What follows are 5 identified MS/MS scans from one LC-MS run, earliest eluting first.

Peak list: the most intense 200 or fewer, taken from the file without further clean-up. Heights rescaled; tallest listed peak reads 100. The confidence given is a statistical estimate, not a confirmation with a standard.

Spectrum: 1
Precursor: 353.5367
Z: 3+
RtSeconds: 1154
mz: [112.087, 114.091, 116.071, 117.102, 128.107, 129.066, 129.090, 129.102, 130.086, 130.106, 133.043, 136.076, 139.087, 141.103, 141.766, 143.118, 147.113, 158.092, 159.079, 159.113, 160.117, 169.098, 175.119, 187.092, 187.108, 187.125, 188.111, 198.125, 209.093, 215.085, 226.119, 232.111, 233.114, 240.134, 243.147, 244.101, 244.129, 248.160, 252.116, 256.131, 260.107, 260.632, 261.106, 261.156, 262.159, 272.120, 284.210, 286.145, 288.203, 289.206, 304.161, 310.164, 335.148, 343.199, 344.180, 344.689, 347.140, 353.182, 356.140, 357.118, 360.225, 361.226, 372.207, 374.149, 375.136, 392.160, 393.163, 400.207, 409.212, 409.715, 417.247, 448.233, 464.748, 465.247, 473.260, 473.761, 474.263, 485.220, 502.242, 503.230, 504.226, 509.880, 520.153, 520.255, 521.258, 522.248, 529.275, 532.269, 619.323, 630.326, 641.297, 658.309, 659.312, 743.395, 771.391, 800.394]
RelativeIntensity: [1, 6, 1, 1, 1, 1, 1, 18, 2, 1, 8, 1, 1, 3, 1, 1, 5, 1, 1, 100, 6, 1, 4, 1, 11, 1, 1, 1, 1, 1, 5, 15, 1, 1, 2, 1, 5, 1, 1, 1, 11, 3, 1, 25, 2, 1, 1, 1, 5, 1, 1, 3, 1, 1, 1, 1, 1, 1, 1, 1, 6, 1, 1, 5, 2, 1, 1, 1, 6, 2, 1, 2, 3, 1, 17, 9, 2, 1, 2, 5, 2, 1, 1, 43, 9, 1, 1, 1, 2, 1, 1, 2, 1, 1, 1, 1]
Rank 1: IKERDEIR
Estimated confidence: 0.90
Alternatives: none
Ion assignments: 175.119 is y1 | 288.203 is y2 | 417.247 is y3 | 532.269 is y4 | 344.689 is y5++ | 409.212 is y6++ | 473.260 is y7++ | 158.092 is y1-NH3 | 800.394 is y6-NH3 | 400.207 is y6-H2O++ | 464.748 is y7-NH3++ | 112.087 is imm R-NH3 | 289.206 is y2 13C | 409.715 is y6++ 13C | 465.247 is y7-NH3++ 13C | 473.761 is y7++ 13C | 474.263 is y7++ 13C2

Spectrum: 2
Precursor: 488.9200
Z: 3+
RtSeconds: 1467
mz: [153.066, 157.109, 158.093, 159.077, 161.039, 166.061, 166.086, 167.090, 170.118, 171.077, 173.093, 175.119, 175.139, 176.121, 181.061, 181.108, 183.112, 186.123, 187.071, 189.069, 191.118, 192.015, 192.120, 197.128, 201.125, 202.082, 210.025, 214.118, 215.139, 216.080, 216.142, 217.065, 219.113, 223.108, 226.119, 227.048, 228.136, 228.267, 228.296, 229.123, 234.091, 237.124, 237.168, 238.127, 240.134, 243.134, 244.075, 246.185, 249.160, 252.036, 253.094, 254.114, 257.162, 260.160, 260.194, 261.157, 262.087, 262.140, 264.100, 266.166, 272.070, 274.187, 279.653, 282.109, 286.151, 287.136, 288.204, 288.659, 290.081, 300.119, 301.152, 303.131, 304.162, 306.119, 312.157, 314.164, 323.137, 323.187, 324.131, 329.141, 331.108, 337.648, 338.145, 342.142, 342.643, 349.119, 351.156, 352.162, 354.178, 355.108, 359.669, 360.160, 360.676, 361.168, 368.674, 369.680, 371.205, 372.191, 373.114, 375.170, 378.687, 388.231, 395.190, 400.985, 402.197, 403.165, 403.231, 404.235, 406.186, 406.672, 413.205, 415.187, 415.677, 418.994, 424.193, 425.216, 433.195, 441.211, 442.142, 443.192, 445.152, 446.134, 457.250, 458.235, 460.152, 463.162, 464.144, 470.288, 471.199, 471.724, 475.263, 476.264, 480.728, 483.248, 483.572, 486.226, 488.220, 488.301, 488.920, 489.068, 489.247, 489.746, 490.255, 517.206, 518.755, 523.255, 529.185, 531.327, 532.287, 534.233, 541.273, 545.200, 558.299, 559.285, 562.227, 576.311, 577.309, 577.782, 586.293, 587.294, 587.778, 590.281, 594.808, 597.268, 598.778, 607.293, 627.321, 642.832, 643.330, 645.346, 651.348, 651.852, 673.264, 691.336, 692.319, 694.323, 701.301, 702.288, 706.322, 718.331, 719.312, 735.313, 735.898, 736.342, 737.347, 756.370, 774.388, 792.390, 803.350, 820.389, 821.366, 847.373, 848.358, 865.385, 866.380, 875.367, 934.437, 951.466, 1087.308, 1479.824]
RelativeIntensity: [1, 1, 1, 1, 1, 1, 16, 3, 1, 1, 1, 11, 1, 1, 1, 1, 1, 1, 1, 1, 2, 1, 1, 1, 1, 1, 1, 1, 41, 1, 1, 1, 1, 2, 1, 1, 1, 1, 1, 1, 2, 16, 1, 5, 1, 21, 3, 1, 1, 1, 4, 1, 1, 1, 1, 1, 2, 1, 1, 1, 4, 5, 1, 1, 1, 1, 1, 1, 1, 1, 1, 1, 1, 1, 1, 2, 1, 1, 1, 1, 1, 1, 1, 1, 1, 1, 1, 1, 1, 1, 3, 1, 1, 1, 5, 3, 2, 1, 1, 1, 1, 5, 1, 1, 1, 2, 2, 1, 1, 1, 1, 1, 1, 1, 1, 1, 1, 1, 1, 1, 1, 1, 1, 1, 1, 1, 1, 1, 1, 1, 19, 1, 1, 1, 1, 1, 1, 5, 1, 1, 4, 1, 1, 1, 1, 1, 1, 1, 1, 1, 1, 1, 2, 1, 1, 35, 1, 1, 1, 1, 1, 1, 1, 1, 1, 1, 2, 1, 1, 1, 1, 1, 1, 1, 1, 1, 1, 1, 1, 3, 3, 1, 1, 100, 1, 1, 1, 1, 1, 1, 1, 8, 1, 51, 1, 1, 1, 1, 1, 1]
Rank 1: YLREEENKEVR
Estimated confidence: 0.90
Alternatives: none
Ion assignments: 175.119 is y1 | 274.187 is y2 | 403.231 is y3 | 531.327 is y4 | 266.166 is y4++ | 323.187 is y5++ | 594.808 is y9++ | 651.348 is y10++ | 691.336 is b5 | 820.389 is b6 | 934.437 is b7 | 157.109 is y1-H2O | 158.093 is y1-NH3 | 257.162 is y2-NH3 | 586.293 is y9-NH3++ | 642.832 is y10-NH3++ | 803.350 is b6-NH3 | 523.255 is b8-NH3++ | 587.778 is b9-NH3++ | 249.160 is a2 | 792.390 is a6 | 483.248 is precursor-NH3+++ | 488.920 is precursor+++ | 176.121 is y1 13C | 404.235 is y3 13C | 643.330 is y10-NH3++ 13C | 651.852 is y10++ 13C

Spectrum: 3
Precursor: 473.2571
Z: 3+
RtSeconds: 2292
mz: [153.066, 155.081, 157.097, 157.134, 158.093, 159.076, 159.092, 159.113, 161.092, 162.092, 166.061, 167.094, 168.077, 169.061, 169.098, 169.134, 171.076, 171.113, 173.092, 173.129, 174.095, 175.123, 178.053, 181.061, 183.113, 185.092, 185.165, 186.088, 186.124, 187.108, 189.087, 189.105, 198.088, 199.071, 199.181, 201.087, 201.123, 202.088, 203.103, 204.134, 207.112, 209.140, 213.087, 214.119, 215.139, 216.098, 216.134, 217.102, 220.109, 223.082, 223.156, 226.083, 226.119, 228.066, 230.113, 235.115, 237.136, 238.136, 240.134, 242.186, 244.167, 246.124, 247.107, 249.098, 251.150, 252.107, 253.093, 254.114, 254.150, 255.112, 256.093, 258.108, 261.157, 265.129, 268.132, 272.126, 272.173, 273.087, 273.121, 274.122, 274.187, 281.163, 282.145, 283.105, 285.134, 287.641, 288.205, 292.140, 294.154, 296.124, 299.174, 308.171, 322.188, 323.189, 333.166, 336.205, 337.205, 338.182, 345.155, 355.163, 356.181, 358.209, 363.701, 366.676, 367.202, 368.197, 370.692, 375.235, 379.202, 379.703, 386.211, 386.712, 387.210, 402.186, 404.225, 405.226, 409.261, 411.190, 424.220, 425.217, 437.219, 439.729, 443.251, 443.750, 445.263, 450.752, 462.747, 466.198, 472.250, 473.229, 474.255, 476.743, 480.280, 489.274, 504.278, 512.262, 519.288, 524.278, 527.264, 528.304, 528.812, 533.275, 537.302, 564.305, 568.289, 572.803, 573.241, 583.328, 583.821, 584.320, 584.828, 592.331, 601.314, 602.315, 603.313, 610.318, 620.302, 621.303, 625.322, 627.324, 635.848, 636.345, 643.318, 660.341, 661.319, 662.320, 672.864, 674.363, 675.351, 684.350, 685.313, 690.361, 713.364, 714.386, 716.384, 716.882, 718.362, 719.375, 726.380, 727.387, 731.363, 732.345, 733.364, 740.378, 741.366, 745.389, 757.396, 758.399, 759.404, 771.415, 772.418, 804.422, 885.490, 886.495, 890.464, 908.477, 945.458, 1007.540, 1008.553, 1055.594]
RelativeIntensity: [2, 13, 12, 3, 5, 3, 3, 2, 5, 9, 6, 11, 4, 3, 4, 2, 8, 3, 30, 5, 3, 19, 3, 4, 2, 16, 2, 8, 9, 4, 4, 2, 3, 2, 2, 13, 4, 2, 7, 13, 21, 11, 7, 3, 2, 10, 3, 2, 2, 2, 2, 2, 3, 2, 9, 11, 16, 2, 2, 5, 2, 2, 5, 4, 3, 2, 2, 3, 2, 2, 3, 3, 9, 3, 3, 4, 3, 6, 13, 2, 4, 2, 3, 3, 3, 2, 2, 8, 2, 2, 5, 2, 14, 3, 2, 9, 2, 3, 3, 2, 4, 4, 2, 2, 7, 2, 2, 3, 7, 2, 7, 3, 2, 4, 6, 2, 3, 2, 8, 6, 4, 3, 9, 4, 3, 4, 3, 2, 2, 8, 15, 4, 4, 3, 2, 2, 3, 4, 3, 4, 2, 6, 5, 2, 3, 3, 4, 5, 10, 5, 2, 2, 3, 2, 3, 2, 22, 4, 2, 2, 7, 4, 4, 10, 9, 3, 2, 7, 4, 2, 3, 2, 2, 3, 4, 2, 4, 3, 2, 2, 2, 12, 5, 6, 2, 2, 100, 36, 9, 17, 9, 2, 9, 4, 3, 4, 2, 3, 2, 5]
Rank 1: FSQGLKPGNNTVR
Estimated confidence: 0.99
Alternatives: none
Ion assignments: 274.187 is y2 | 375.235 is y3 | 489.274 is y4 | 603.313 is y5 | 660.341 is y6 | 757.396 is y7 | 379.202 is y7++ | 885.490 is y8 | 443.251 is y8++ | 1055.594 is y10 | 528.304 is y10++ | 592.331 is y11++ | 635.848 is y12++ | 533.275 is b5 | 158.093 is y1-NH3 | 358.209 is y3-NH3 | 643.318 is y6-NH3 | 740.378 is y7-NH3 | 370.692 is y7-NH3++ | 583.328 is y11-H2O++ | 583.821 is y11-NH3++ | 345.155 is b3-H2O | 207.112 is a2 | 273.121 is int. SQG | 299.174 is int. QGL | 274.122 is int. SQG 13C | 379.703 is y7++ 13C | 443.750 is y8++ 13C | 584.320 is y11-NH3++ 13C | 636.345 is y12++ 13C | 758.399 is y7 13C | 759.404 is y7 13C2 | 886.495 is y8 13C

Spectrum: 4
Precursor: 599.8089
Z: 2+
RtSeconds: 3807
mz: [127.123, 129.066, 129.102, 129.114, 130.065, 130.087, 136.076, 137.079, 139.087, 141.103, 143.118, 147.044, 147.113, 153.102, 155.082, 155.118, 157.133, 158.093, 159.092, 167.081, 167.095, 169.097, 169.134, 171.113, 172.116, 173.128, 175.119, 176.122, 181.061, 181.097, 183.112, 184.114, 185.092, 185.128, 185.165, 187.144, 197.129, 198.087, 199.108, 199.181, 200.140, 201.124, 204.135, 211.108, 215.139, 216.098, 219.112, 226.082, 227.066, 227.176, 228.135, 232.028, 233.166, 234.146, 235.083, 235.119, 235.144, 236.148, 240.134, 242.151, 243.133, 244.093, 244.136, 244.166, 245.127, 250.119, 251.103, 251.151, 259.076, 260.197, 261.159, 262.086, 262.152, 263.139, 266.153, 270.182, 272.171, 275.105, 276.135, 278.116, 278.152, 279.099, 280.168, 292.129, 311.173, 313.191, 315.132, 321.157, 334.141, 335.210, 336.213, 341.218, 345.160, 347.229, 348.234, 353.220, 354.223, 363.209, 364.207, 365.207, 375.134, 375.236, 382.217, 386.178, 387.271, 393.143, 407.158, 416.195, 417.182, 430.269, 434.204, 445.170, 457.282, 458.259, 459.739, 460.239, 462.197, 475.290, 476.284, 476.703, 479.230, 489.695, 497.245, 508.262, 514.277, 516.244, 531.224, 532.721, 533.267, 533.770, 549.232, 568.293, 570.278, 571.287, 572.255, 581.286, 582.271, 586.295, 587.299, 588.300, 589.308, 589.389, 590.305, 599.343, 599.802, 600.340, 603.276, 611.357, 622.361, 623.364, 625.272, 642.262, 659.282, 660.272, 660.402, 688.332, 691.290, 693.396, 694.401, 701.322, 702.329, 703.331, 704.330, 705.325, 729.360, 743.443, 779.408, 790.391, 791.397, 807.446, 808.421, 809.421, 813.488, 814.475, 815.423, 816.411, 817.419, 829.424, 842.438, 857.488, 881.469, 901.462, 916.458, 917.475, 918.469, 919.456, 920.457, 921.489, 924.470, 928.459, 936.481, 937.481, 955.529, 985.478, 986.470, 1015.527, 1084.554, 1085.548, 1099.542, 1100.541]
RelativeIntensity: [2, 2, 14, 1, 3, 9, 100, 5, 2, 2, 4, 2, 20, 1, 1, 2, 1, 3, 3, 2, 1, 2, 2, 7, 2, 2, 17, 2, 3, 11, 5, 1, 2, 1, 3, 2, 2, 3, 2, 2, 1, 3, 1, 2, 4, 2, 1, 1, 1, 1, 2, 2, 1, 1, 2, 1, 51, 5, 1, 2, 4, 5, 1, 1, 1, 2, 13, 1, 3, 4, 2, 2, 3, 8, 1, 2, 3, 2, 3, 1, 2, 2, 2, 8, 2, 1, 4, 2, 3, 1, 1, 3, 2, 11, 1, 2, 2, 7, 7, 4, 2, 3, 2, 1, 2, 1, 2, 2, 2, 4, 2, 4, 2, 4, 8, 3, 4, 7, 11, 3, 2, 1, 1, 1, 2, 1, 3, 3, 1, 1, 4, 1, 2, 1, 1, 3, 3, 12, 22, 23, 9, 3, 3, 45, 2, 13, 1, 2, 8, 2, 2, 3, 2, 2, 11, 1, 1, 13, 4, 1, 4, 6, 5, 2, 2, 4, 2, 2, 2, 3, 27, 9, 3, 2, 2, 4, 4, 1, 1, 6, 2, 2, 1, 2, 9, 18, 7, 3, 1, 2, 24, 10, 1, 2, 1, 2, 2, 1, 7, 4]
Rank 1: VYQDAFQSIK
Estimated confidence: 0.99
Alternatives: none
Ion assignments: 147.113 is y1 | 260.197 is y2 | 347.229 is y3 | 475.290 is y4 | 622.361 is y5 | 693.396 is y6 | 808.421 is y7 | 936.481 is y8 | 1099.542 is y9 | 263.139 is b2 | 129.102 is y1-H2O | 130.087 is y1-NH3 | 457.282 is y4-H2O | 458.259 is y4-NH3 | 918.469 is y8-H2O | 919.456 is y8-NH3 | 459.739 is y8-H2O++ | 245.127 is b2-H2O | 235.144 is a2 | 173.128 is int. SI-CO | 183.112 is int. SI-H2O | 198.087 is int. QS-H2O | 201.124 is int. SI | 216.098 is int. QS | 219.112 is int. AF | 244.093 is int. QD | 276.135 is int. FQ | 292.129 is int. YQ | 315.132 is int. QDA | 334.141 is int. DAF | 407.158 is int. YQD | 434.204 is int. AFQS | 462.197 is int. QDAF | 136.076 is imm Y | 137.079 is imm Y 13C | 184.114 is int. SI-H2O 13C | 236.148 is a2 13C | 348.234 is y3 13C | 460.239 is y8-H2O++ 13C | 623.364 is y5 13C | 694.401 is y6 13C | 809.421 is y7 13C | 920.457 is y8-NH3 13C | 937.481 is y8 13C | 1100.541 is y9 13C

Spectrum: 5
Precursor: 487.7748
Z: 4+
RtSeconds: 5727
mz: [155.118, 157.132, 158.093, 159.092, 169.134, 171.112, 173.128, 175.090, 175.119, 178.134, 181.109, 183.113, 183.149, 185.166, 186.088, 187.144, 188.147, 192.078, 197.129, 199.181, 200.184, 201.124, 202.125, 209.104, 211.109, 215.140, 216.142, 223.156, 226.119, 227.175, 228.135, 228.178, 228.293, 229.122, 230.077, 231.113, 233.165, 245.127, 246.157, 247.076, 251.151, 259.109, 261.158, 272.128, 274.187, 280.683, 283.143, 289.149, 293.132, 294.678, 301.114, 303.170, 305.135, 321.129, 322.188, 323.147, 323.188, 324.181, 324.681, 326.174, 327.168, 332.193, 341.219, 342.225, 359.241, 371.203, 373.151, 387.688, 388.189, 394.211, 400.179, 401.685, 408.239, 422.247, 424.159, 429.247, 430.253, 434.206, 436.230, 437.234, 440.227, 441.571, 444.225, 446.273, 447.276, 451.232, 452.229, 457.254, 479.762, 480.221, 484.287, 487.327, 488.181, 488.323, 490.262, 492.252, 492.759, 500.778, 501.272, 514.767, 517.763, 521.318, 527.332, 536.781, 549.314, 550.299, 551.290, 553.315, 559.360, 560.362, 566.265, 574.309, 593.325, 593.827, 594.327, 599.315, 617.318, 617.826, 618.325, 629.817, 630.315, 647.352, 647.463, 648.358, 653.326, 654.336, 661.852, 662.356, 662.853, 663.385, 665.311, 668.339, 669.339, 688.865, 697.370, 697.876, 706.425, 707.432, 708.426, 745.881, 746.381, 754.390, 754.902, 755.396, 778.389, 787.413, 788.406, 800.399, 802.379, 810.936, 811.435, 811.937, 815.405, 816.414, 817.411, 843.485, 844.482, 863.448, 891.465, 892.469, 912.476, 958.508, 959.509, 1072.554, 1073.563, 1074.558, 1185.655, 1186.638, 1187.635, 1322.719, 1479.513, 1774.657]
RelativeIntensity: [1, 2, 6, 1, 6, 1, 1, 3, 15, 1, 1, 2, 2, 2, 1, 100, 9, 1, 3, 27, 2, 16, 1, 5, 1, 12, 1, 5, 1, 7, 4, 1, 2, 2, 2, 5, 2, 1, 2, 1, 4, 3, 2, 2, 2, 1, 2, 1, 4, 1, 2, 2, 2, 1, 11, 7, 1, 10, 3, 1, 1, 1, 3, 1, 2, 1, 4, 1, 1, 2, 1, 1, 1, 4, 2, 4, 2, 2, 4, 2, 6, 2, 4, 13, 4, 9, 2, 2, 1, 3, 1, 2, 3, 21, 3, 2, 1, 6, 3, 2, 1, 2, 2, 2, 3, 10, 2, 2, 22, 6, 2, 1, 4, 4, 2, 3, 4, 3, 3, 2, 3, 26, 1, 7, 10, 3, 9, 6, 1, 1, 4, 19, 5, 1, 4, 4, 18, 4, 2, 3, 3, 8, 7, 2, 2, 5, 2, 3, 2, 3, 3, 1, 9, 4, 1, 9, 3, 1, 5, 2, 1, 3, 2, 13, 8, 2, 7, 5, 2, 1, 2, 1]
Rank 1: TILLNAHINDHFLSLAR
Estimated confidence: 0.99
Alternatives: none
Ion assignments: 175.119 is y1 | 246.157 is y2 | 359.241 is y3 | 446.273 is y4 | 559.360 is y5 | 706.425 is y6 | 843.485 is y7 | 422.247 is y7++ | 958.508 is y8 | 479.762 is y8++ | 1072.554 is y9 | 536.781 is y9++ | 593.325 is y10++ | 661.852 is y11++ | 441.571 is y11+++ | 697.370 is y12++ | 754.390 is y13++ | 810.936 is y14++ | 215.140 is b2 | 158.093 is y1-NH3 | 429.247 is y4-NH3 | 688.865 is y12-NH3++ | 745.881 is y13-NH3++ | 197.129 is b2-H2O | 187.144 is a2 | 173.128 is int. LS-CO | 181.109 is int. AH-CO | 183.113 is int. LS-H2O | 186.088 is int. NA | 199.181 is int. IL-CO | 201.124 is int. LS | 209.104 is int. AH | 223.156 is int. HI-CO | 227.175 is int. IL | 228.135 is int. LN | 230.077 is int. ND | 233.165 is int. FL-CO | 251.151 is int. HI | 261.158 is int. FL | 322.188 is int. AHI | 323.147 is int. NAH | 341.219 is int. LLN | 436.230 is int. LNAH | 480.221 is int. HIND | 188.147 is a2 13C | 200.184 is int. IL-CO 13C | 202.125 is int. LS 13C | 216.142 is b2 13C | 228.178 is int. IL 13C | 342.225 is int. LLN 13C | 430.253 is y4-NH3 13C | 437.234 is int. LNAH 13C | 447.276 is y4 13C | 560.362 is y5 13C | 593.827 is y10++ 13C | 594.327 is y10++ 13C2 | 662.356 is y11++ 13C | 662.853 is y11++ 13C2 | 697.876 is y12++ 13C | 707.432 is y6 13C | 746.381 is y13-NH3++ 13C | 811.435 is y14++ 13C | 811.937 is y14++ 13C2 | 844.482 is y7 13C | 959.509 is y8 13C | 1073.563 is y9 13C | 1074.558 is y9 13C2

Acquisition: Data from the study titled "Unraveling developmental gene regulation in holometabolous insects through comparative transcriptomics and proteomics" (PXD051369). The sample is from Bombyx mori. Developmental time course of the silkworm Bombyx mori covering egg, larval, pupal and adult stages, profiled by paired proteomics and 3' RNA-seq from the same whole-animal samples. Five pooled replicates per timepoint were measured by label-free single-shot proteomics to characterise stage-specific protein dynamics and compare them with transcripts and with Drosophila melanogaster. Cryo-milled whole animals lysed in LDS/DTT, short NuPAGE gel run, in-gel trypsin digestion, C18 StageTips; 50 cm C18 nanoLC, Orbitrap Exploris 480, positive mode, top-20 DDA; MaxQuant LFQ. Sample details: material: whole animal; time: egg, freshly laid (white); stage: egg. The proteins underwent trypsin digestion. Fragmentation: HCD; instrument: Orbitrap Exploris 480.